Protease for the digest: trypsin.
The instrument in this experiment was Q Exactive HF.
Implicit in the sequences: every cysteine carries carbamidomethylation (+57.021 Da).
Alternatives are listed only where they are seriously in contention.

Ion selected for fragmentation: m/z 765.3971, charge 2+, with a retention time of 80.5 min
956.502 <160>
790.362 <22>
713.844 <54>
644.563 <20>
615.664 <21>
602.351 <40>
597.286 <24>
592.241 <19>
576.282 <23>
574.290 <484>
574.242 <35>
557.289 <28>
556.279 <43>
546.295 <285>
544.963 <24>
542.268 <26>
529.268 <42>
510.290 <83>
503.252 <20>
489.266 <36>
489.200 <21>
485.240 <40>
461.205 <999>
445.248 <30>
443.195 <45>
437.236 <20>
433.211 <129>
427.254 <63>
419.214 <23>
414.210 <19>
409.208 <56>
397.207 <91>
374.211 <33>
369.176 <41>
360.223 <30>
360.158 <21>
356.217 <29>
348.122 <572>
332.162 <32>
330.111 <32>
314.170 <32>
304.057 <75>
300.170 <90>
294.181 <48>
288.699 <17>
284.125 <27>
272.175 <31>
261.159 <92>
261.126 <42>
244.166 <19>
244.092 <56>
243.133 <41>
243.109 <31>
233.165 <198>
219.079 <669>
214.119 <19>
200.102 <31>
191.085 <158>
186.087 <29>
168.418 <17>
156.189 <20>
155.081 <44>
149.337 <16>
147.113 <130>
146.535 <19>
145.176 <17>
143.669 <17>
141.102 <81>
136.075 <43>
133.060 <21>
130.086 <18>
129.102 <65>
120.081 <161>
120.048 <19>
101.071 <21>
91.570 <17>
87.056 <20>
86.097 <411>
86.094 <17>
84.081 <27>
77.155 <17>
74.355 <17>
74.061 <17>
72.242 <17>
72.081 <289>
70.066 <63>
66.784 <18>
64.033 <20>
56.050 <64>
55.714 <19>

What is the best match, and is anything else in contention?
M(ox)AELIPQEIENVK - 99%

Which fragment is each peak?
m/z 147.113: y1
m/z 360.223: y3
m/z 489.266: y4
m/z 602.351: y5
m/z 956.502: y8
m/z 219.079: b2
m/z 348.122: b3
m/z 461.205: b4
m/z 574.290: b5
m/z 129.102: y1-H2O
m/z 130.086: y1-NH3
m/z 155.081: b2-CH4SO
m/z 284.125: b3-CH4SO
m/z 330.111: b3-H2O
m/z 397.207: b4-CH4SO
m/z 443.195: b4-H2O
m/z 510.290: b5-CH4SO
m/z 556.279: b5-H2O
m/z 120.048: a1
m/z 191.085: a2
m/z 433.211: a4
m/z 546.295: a5
m/z 214.119: internal NV
m/z 243.133: internal EL
m/z 244.092: internal EN
m/z 314.170: internal AEL
m/z 356.217: internal ELI
m/z 427.254: internal AELI
m/z 597.286: internal PQEIE
m/z 70.066: immonium P
m/z 72.081: immonium V
m/z 84.081: immonium K-NH3
m/z 86.097: immonium L/I
m/z 87.056: immonium N
m/z 101.071: immonium Q

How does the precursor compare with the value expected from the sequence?
We calculate m/z 765.3976, so the error is -0.7 ppm.

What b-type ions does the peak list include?
b2, b3, b4 and b5.

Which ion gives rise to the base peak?
The identity of the m/z 461.205 peak is b4: the first 4 residues (MAEL), charge 1+.

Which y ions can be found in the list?
y1, y3, y4, y5 and y8.